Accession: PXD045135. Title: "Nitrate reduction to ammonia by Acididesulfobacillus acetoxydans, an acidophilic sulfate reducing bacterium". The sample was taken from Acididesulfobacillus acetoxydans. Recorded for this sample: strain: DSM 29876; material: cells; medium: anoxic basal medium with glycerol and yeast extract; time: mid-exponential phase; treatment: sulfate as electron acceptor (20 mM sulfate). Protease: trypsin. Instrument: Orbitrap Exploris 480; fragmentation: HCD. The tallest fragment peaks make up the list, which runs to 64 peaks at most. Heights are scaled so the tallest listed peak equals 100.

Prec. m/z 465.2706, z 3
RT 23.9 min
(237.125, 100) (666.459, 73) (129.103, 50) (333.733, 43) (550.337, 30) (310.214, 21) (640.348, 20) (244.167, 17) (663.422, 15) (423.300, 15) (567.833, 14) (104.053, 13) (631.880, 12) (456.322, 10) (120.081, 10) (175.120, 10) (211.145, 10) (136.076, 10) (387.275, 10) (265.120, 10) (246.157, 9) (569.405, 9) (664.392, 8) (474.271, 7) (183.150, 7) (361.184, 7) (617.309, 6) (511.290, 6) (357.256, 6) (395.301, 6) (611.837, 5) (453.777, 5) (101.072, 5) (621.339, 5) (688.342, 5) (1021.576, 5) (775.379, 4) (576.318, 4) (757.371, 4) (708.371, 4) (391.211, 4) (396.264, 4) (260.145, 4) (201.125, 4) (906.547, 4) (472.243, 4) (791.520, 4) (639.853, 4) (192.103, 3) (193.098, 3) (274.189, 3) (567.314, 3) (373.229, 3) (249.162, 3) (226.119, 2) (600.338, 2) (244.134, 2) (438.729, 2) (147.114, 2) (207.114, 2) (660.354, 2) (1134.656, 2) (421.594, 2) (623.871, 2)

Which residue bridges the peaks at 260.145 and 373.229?
The spacing comes out at 113.084. That corresponds to leucine or isoleucine (L/I), residue mass 113.084.

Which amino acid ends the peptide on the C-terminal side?
The residue is arginine (R).

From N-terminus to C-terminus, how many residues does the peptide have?
A total of 11 residues.

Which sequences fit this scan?
* MKLDDKLYLVR (99%)

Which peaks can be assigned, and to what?
104.053 = M immonium, 136.076 = Y immonium, 175.120 = y1, 260.145 = b2, 274.189 = y2, 373.229 = b3, 387.275 = y3, 396.264 = y6^2, 453.777 = y7^2, 472.243 = int(KLDD), 511.290 = y8^2, 550.337 = y4, 567.833 = y9^2, 631.880 = y10^2, 663.422 = y5, 791.520 = y6, 906.547 = y7, 1021.576 = y8, 1134.656 = y9
Looks chimeric with: SRFPEASFIDAR, 3+, precursor 465.91. Ions: 246.157 = y2, 361.184 = y3, 391.211 = b3, 474.271 = y4, 617.309 = b5, 621.339 = y5, 688.342 = b6, 708.371 = y6, 775.379 = b7